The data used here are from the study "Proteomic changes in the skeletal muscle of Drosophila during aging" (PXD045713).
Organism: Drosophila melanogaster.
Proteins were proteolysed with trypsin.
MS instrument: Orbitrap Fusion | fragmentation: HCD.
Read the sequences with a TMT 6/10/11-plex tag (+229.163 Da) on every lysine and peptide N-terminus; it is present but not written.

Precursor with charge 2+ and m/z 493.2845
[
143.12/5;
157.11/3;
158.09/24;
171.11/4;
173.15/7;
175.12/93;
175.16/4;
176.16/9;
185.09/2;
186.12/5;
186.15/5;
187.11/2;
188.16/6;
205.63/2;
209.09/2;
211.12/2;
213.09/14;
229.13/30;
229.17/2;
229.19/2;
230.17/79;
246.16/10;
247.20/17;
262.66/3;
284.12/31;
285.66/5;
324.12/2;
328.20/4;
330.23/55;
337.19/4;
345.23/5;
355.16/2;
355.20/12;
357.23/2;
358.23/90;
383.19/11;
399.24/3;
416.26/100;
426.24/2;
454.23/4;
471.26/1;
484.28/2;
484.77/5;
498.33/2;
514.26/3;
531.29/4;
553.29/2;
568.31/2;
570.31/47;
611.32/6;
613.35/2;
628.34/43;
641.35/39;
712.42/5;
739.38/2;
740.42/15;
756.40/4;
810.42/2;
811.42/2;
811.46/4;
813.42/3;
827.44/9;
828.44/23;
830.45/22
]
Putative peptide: QPDAVAR
ID confidence: 0.99
PTMs: only the fixed ones
Chemical formula: C39[13C]4H73N12[15N]O13
Precursor error: -1.1 ppm
Bonds covered: 6 of 6
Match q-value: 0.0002
Source protein: NADH dehydrogenase [ubiquinone] iron-sulfur protein 3, mitochondrial (ND-30, Q9VZU4)
Taxon: Drosophila melanogaster
Measured neutral mass: 984.554 Da
Order taken from the database: none
What each peak is: 175.12 [y1] | 246.16 [y2] | 345.23 [y3] | 416.26 [y4] | 531.29 [y5] | 628.34 [y6] | 358.23 [b1] | 570.31 [b3] | 641.35 [b4] | 740.42 [b5] | 811.46 [b6] | 157.11 [y1-H2O] | 158.09 [y1-NH3] | 229.13 [y2-NH3] | 328.20 [y3-NH3] | 399.24 [y4-NH3] | 514.26 [y5-NH3] | 611.32 [y6-NH3] | 553.29 [b3-NH3] | 330.23 [a1] | 613.35 [a4] | 712.42 [a5] | 484.28 [precursor-H2O 2+] | 484.77 [precursor-NH3 2+] | 143.12 [int(AV-CO)] | 171.11 [int(AV)] | 185.09 [int(PD-CO)] | 213.09 [int(PD)] | 284.12 [int(PDA)] | 383.19 [int(PDAV)] | 454.23 [int(PDAVA)] | 230.17 [tag ion]